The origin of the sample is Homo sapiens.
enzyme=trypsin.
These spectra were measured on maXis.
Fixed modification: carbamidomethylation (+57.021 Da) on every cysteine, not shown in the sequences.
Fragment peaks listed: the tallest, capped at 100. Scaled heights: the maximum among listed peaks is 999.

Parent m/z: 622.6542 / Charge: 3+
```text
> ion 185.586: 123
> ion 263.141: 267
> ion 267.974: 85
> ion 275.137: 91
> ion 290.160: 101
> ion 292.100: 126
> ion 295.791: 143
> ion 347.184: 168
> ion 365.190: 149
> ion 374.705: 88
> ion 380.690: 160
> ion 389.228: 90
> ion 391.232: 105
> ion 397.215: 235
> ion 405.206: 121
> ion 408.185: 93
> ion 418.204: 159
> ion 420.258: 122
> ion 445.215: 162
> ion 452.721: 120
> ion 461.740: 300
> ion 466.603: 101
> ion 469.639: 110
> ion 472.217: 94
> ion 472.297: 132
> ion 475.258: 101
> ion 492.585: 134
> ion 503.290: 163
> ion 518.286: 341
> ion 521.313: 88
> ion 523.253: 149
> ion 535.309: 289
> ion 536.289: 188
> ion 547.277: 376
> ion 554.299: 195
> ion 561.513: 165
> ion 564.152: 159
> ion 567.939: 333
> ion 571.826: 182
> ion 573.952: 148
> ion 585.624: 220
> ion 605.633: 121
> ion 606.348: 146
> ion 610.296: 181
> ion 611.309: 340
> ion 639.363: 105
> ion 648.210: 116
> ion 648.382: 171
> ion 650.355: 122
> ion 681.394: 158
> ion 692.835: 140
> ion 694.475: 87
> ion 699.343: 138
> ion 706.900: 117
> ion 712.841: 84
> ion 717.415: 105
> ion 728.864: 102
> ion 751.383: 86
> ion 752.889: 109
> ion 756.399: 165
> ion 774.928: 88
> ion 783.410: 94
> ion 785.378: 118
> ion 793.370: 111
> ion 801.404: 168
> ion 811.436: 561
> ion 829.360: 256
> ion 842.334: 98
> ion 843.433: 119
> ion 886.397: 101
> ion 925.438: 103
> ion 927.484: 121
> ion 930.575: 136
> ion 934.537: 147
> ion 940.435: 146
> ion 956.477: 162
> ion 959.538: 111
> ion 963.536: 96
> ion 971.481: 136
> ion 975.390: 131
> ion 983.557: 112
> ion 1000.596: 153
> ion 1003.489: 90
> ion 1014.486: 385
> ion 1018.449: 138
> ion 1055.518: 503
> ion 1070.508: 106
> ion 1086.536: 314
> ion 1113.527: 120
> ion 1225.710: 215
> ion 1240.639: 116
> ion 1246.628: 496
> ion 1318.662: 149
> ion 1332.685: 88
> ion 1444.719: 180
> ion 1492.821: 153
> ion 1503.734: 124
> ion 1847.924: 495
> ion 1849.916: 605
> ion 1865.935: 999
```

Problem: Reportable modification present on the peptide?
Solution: Nope.

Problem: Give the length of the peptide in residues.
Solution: It has 15 residues.

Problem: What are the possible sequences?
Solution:
#1 INHGILYDEEKYKPF, 0.99

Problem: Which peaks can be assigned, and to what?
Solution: 1865.935 -> prec | 811.436 -> b7 | 1055.518 -> b9 | 461.740 -> y7-H2O 2+ | 535.309 -> b5 | 263.141 -> y2 | 397.215 -> b7-H2O 2+ | 554.299 -> y4 | 536.289 -> y4-H2O | 1444.719 -> y11 | 648.382 -> b6 | 347.184 -> b3-H2O | 365.190 -> b3 | 391.232 -> y3 | 751.383 -> y12 2+